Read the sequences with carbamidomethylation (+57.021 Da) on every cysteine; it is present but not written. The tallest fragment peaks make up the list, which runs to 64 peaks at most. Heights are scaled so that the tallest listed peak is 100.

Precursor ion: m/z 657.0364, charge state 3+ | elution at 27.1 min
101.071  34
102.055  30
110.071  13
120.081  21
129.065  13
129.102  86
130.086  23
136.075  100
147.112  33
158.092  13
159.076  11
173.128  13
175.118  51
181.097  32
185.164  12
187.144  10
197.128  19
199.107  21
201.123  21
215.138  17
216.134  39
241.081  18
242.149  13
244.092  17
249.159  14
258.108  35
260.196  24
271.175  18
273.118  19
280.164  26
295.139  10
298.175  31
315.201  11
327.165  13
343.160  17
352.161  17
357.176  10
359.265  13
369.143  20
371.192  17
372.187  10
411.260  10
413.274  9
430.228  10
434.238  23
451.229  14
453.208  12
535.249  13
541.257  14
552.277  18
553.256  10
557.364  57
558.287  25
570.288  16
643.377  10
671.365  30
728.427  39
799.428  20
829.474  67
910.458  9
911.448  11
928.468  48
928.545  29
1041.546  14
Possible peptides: {"SKVDQIQEIVTGNPTVIK": 0.99}
Modifications: none; Elemental formula: C86H149N23O29; Monoisotopic mass: 1968.0892 Da; Share of listed intensity explained: 55%; Bonds covered: 14 of 17; Neutral mass: 1968.087 Da; Order not fixed by the main ion series: S1-K2, G12-N13, P14-T15
Peak labels: Q immonium at 101.071, E immonium at 102.055, y1-18 at 129.102, y1-17 at 130.086, y1 at 147.112, b2-17 at 199.107, b2 at 216.134, y2 at 260.196, TGN internal at 273.118, b3-17 at 298.175, b3 at 315.201, VDQ internal at 343.160, DQI internal at 357.176, y3 at 359.265, IQE internal at 371.192, VTGN internal at 372.187, PTVI internal at 411.260, b4 at 430.228, b5-17 at 541.257, y5 at 557.364, b5 at 558.287, a6 at 643.377, b6 at 671.365, y7 at 728.427, b7 at 799.428, y8 at 829.474, b8-18 at 910.458, b8-17 at 911.448, b8 at 928.468, y9 at 928.545, b9 at 1041.546

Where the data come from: Taxonomy: Equus caballus. Conditions of this sample: material: synovial fluid; extract: ProteoMiner depleted. The digesting enzyme was trypsin. The peptides were measured on Q Exactive.